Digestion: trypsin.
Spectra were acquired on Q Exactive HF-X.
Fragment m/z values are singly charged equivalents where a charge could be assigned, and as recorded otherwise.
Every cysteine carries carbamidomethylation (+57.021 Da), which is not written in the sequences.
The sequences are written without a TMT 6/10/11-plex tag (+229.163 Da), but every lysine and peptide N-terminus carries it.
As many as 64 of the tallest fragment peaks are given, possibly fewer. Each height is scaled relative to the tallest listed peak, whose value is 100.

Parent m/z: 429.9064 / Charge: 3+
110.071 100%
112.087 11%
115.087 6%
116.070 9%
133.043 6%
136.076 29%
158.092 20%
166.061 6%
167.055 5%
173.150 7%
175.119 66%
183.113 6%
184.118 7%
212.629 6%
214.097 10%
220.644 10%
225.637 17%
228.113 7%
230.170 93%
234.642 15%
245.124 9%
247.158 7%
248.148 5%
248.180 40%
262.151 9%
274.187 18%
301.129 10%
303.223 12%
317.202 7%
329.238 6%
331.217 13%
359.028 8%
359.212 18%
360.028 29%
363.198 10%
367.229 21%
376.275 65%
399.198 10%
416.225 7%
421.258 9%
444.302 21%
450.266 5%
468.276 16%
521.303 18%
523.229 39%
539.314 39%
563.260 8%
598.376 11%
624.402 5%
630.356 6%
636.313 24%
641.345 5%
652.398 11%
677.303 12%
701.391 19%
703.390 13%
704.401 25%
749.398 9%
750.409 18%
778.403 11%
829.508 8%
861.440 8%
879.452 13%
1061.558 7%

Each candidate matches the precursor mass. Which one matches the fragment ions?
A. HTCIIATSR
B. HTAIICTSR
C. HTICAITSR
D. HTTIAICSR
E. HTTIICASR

Selected: B, HTAIICTSR.

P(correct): 0.99
Matched peaks:
175.119  y(1) +R
262.151  y(2) +S
363.198  y(3) +T
523.229  y(4) +C
636.313  y(5) +I
749.398  y(6) +I
367.229  b(1) +H
184.118  b(1)(2+)
468.276  b(2) +T
234.642  b(2)(2+)
539.314  b(3) +A
652.398  b(4) +I
158.092  y(1)-NH3
245.124  y(2)-NH3
450.266  b(2)-H2O
225.637  b(2)-H2O(2+)
521.303  b(3)-H2O
624.402  a(4)
110.071  imm(H)
112.087  imm(R-NH3)
133.043  imm(C(cam))
230.170  whole tag